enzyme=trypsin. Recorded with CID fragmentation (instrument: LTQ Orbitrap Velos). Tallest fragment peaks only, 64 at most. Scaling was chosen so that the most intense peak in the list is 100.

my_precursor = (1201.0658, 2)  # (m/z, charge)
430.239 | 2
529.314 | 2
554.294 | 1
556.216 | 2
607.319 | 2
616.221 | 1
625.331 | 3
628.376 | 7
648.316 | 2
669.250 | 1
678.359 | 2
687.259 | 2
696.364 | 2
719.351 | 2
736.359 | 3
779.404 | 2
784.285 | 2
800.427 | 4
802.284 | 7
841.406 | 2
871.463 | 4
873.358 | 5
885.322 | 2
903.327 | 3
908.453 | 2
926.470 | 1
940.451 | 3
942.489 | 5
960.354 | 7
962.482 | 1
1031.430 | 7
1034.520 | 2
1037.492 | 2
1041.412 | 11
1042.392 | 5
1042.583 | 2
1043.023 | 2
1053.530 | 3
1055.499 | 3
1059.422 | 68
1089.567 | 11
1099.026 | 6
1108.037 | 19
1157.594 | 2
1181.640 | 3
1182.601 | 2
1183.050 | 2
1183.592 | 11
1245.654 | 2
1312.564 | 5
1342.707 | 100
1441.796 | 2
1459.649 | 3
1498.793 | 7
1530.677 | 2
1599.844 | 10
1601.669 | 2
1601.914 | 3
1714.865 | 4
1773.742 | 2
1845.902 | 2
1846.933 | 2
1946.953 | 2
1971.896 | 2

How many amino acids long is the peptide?
24 residues in total.

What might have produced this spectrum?
AN[Deamidated]MHTMDTGVPGVFAAGDVVTGPR 98%

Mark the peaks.
430.239: y4; 529.314: y5; 556.216: b5; 628.376: y6; 669.250: b6-H2O; 687.259: b6; 784.285: b7-H2O; 800.427: y8; 802.284: b7; 871.463: y9; 885.322: b8-H2O; 903.327: b8; 942.489: y10; 960.354: b9; 1031.430: a10; 1041.412: b10-H2O; 1042.392: b10-NH3; 1059.422: b10; 1089.567: y11; 1099.026: y22-H2O^2; 1108.037: y22^2; 1245.654: y13; 1312.564: b13; 1342.707: y14; 1441.796: y15; 1459.649: b14; 1498.793: y16; 1530.677: b15; 1599.844: y17; 1714.865: y18; 1773.742: b18; 1845.902: y19; 1946.953: y20; 1971.896: b20

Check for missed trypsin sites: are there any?
No.

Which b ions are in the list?
b5, b6, b7, b8, b9, b10, b13, b14, b15, b18 and b20.

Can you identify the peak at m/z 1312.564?
m/z 1312.564 represents b13, namely the first 13 residues (ANMHTMDTGVPGV), charge 1+.